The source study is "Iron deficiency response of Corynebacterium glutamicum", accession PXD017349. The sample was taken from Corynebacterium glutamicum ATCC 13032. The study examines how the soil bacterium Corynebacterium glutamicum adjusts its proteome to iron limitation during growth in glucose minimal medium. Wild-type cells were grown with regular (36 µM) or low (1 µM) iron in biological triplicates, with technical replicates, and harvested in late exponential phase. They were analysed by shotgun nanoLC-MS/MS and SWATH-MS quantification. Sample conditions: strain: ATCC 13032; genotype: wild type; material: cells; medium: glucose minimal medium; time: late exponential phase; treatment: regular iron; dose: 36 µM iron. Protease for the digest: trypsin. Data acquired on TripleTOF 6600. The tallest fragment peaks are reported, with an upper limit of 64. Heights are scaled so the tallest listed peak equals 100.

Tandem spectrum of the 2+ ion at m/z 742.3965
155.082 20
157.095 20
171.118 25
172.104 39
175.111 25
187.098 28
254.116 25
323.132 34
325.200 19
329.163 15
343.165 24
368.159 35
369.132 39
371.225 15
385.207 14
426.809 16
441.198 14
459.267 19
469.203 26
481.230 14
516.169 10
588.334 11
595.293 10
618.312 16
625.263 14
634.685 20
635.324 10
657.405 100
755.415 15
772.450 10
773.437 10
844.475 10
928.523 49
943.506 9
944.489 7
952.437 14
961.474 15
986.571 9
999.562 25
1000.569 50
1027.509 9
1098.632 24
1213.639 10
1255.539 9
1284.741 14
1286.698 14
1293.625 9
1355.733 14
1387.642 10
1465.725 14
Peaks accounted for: 459.267 [y4], 657.405 [y6 +VV], 928.523 [y9 +GVD], 999.562 [y10 +A], 1098.632 [y11 +V], 1213.639 [y12 +D], 1355.733 [y14 +AA], 329.163 [y3-NH3], 755.415 [y7-NH3], 254.116 [b3-NH3], 368.159 [b4-H2O], 595.293 [b7-H2O]
Interpretation: QAADVAGVDVVINGR (prob. 99%)
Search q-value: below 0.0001
Protein match: PEP phosphonomutase and related enzymes (Cgl1060, Q8NRI8)
Organism: Corynebacterium glutamicum
Observed mass: 1482.778 Da
Residues the ladder does not order: G7-D9, I12-R15